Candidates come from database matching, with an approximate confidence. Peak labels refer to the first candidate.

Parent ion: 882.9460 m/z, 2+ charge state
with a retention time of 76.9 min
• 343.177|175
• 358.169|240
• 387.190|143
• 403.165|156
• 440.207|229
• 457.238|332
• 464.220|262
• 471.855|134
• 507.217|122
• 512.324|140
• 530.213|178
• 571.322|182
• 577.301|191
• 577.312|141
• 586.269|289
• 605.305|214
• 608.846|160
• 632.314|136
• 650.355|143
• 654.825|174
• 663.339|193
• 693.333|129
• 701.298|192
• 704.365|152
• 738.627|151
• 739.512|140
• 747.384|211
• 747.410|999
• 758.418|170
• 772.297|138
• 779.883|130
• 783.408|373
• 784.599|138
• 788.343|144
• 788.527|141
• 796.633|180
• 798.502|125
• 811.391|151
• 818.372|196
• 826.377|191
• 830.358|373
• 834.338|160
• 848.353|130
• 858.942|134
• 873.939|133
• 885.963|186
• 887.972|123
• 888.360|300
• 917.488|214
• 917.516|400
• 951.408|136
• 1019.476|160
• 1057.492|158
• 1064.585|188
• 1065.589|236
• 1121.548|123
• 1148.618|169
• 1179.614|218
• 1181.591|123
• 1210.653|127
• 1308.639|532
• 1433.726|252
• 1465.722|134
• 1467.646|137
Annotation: b4 (358.169), b5-NH3 (440.207), b5 (457.238), y4 (464.220), y5 (577.312), b6 (586.269), y12++ (654.825), b7 (701.298), y13++ (704.365), y7 (747.410), b8-H2O (830.358), precursor-H2O++ (873.939), b9-NH3 (888.360), y9 (917.516), b11-H2O (1057.492), y10 (1064.585), y10 isotope (1065.589), y11 (1179.614), y12 (1308.639)
Candidate: SNVGVEDFGLGLLMASR
Certainty: secure, 99%
Other contenders: none found
Molecular formula: C76H125N21O25S
Theoretical neutral mass: 1763.8876 Da
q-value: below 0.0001
Measured neutral mass: 1763.877 Da
Residues whose order the peaks leave open: S1-G4, G9-L10, G11-L12, M14-R17

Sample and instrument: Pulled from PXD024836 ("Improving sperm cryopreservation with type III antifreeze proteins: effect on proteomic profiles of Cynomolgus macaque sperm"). Experimental condition: organism: Macaca fascicularis; material: sperm. The proteins underwent trypsin digestion. The instrument was timsTOF Pro.